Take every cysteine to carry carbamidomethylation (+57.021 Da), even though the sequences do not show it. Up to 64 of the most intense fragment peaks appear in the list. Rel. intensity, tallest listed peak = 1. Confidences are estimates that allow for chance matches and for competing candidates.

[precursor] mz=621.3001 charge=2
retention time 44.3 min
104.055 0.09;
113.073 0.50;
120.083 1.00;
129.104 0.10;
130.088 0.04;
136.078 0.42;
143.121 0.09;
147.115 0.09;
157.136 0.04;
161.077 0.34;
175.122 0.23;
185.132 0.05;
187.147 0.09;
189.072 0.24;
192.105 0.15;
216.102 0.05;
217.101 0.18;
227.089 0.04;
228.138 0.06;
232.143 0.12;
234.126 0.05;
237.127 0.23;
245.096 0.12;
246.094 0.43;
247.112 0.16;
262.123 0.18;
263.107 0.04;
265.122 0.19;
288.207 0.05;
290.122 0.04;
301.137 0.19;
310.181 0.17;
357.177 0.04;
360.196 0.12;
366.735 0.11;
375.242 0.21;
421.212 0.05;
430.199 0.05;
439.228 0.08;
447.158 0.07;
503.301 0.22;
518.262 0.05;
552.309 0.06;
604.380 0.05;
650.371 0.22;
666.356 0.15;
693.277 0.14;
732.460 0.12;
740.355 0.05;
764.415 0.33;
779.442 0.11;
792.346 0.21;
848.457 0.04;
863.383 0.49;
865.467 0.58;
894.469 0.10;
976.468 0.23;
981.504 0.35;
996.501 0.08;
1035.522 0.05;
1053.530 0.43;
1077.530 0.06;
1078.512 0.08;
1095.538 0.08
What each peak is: immonium M at 104.055; immonium F at 120.083; a2 at 161.077; y1 at 175.122; b2 at 189.072; internal TN at 216.102; b3 at 246.094; y2 at 288.207; internal GMT at 290.122; y3 at 375.242; y4 at 503.301; y9-H2O++ at 518.262; y5 at 650.371; y6 at 764.415; y7 at 865.467; y8 at 996.501; y9-H2O at 1035.522; y9 at 1053.530
Possible identities:
1) GMGMTNFQSIR (prob. 99%)
Molecular formula: C51H84N16O16S2; Intensity explained: 43%; Cleavages seen: 9 of 10; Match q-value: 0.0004; From protein: ABC transporter permease (CKN69_10935, A0A2R8A0P7); Position in protein: 114-124; Observed mass: 1240.586 Da
Looks chimeric with: FNSDINLEYK (2+, m/z 621.81): y1 at 147.115; b2 at 262.123; y2 at 310.181; y3 at 439.228; y4 at 552.309; y5 at 666.356; y6 at 779.442; y7 at 894.469; y8 at 981.504

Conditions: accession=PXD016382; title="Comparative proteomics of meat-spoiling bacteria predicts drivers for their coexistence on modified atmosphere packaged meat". Sample conditions: material: bacterial cells; medium: meat simulation medium; time: exponential growth phase. Protein cleavage by trypsin. Acquisition details: instrument Q Exactive HF-X, fragmentation HCD.